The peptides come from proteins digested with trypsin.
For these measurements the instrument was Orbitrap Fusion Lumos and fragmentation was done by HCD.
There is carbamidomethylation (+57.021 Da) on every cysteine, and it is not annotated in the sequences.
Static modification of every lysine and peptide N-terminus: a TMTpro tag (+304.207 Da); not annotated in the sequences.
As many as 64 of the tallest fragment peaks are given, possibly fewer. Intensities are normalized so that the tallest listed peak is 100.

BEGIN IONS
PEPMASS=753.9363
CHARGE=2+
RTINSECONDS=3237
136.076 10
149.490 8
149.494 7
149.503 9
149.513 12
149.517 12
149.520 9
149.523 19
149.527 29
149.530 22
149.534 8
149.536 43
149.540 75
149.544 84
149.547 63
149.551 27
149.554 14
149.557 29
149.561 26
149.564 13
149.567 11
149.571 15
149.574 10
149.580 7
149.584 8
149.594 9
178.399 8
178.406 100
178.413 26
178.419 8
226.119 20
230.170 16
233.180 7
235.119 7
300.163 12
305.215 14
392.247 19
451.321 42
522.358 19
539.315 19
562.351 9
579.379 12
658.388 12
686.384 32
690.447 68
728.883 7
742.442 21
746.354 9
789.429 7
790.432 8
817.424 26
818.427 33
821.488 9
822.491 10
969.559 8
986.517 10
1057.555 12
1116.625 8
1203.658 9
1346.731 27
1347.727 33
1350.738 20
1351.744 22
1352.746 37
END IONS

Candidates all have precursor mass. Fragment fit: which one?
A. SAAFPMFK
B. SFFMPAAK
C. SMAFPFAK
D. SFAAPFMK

Option B.

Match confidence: 99%
Fragment ions: {"305.22": "tag ion", "392.25": "b(1)", "451.32": "y(1)", "522.36": "y(2)", "539.32": "b(2)", "658.39": "a(3)", "686.38": "b(3)", "690.45": "y(4)", "789.43": "a(4)", "817.42": "b(4)", "821.49": "y(5)"}